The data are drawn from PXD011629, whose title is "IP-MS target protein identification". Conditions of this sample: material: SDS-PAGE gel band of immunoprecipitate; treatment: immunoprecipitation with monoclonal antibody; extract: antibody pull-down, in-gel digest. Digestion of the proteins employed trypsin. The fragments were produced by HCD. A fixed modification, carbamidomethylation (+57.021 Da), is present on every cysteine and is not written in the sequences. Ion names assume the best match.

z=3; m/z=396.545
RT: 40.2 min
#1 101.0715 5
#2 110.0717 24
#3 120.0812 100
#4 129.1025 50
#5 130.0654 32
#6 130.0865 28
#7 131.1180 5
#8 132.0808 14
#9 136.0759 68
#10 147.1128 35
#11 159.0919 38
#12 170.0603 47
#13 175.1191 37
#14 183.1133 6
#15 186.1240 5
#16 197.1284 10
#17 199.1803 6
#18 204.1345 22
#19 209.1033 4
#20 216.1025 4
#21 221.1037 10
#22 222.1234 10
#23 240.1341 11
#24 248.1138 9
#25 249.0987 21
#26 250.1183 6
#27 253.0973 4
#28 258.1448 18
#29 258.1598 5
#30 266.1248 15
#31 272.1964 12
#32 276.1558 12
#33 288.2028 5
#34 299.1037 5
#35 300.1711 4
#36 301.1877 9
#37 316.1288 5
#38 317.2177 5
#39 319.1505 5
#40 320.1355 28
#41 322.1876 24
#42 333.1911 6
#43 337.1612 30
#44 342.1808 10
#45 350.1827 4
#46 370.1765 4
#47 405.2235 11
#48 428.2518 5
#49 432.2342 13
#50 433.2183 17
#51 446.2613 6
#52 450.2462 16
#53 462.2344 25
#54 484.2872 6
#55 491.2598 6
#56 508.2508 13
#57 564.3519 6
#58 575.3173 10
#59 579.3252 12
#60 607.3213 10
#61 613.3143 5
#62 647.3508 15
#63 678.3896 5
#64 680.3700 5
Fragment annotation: 147.1128 -> y1, 276.1558 -> y2, 462.2344 -> y3, 575.3173 -> y4, 266.1248 -> b2, 337.1612 -> b3, 450.2462 -> b4, 613.3143 -> b5, 129.1025 -> y1-H2O, 130.0865 -> y1-NH3, 258.1448 -> y2-H2O, 248.1138 -> b2-H2O, 249.0987 -> b2-NH3, 319.1505 -> b3-H2O, 320.1355 -> b3-NH3, 432.2342 -> b4-H2O, 433.2183 -> b4-NH3, 101.0715 -> a1, 209.1033 -> int HA, 300.1711 -> int IW, 316.1288 -> int WE, 322.1876 -> int HAL, 110.0717 -> imm. H, 136.0759 -> imm. Y, 159.0919 -> imm. W
Likeliest peptide: QHALYIWEK
Assignment confidence: confident
Modified residues: none
Elemental formula: C57H82N14O14
Matched intensity: 51%
Bond coverage: 7 of 8
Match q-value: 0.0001